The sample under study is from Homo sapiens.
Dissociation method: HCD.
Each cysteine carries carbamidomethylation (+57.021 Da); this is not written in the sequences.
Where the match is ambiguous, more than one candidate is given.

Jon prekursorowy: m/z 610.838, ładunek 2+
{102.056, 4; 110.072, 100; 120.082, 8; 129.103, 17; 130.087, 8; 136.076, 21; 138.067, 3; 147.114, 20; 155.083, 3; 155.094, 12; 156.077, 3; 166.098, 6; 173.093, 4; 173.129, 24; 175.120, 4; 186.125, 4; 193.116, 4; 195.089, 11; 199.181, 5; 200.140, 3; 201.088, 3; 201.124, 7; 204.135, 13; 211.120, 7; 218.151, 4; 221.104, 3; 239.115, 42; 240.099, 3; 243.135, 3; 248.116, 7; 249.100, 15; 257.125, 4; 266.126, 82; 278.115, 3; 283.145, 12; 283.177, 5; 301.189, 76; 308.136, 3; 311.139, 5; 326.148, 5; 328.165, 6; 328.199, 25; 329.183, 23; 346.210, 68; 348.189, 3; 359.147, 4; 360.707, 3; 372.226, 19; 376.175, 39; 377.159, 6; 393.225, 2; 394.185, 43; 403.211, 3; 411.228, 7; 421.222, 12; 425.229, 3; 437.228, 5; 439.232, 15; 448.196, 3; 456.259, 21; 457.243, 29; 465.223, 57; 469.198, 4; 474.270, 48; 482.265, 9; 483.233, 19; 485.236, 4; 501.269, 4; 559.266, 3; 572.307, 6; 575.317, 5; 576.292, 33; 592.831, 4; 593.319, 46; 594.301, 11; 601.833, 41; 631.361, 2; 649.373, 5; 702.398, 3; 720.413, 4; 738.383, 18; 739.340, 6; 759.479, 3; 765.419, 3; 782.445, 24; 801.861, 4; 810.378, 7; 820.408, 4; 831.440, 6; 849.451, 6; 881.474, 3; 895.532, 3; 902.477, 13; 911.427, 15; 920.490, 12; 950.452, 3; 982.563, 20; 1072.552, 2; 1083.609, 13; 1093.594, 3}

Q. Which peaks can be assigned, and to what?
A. 147.114 y1 | 204.135 y2 | 301.189 y3 | 372.226 y4 | 501.269 y5 | 572.307 y6 | 782.445 y8 | 895.532 y9 | 982.563 y10 | 1083.609 y11 | 239.115 b2 | 326.148 b3 | 439.232 b4 | 649.373 b6 | 720.413 b7 | 360.707 b7²⁺ | 849.451 b8 | 425.229 b8²⁺ | 920.490 b9 | 129.103 y1-H2O | 130.087 y1-NH3 | 186.125 y2-H2O | 283.177 y3-H2O | 765.419 y8-NH3 | 221.104 b2-H2O | 308.136 b3-H2O | 421.222 b4-H2O | 631.361 b6-H2O | 702.398 b7-H2O | 831.440 b8-H2O | 902.477 b9-H2O | 211.120 a2 | 601.833 precursor-H2O²⁺ | 411.228 int(PIAE) | 482.265 int(PIAEA) | 102.056 E immonium | 110.072 H immonium

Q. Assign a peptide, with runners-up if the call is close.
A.
1. HTSLPIAEAPGK (very high, 99%)

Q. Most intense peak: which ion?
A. The ion H immonium accounts for m/z 110.072: the immonium ion of histidine.

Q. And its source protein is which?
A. Protein transport protein Sec24C (SEC24C, P53992), residues 643 to 654.

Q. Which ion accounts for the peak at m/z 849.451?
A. That peak, m/z 849.451, is b8: the first 8 residues (HTSLPIAE), charge 1+.